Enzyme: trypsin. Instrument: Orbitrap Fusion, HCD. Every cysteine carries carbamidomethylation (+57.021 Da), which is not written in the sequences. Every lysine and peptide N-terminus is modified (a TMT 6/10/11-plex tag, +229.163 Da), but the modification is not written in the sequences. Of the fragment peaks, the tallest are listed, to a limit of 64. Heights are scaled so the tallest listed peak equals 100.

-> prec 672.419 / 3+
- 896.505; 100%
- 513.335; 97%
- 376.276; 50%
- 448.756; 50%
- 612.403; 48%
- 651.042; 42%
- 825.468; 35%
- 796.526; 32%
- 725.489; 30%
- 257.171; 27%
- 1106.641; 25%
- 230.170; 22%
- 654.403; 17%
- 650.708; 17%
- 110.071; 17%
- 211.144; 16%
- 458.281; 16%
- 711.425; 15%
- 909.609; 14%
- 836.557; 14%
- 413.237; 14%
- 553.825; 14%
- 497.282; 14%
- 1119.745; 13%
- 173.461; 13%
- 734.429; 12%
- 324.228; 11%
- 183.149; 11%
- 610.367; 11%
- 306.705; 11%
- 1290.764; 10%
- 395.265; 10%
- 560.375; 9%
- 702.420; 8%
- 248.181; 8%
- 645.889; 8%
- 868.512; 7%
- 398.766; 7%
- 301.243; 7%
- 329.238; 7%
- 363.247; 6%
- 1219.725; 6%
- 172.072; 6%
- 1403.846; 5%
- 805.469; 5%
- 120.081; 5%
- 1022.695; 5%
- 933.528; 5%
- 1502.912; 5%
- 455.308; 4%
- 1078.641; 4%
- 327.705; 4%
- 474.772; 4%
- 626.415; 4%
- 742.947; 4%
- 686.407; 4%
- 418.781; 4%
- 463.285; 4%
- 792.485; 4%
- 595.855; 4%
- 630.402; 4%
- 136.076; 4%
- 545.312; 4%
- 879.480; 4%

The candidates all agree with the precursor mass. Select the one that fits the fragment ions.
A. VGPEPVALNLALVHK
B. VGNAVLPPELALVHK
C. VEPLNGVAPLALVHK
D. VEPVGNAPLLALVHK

Selected: D, VEPVGNAPLLALVHK. The b and y ion matches total 17 for A, 17 for B, 18 for C and 25 for D.

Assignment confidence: 0.99
Peak annotations: 896.505 is b7, 513.335 is y2, 376.276 is y1, 612.403 is y3, 825.468 is b6, 796.526 is y5, 725.489 is y4, 257.171 is y2(2+), 1106.641 is b9, 230.170 is tag ion, 654.403 is b4, 110.071 is imm(H), 211.144 is int. PL, 458.281 is b2, 711.425 is b5, 909.609 is y6, 1119.745 is y8, 324.228 is int. PLL, 183.149 is int. PL-28, 306.705 is y3(2+), 1290.764 is b11, 395.265 is int. APLL, 560.375 is y8(2+), 868.512 is a7, 398.766 is y5(2+), 301.243 is a1, 329.238 is b1, 363.247 is y4(2+), 1219.725 is b10, 172.072 is int. GN, 1403.846 is b12, 1022.695 is y7, 1502.912 is b13, 455.308 is y6(2+), 1078.641 is a9, 879.480 is b7-17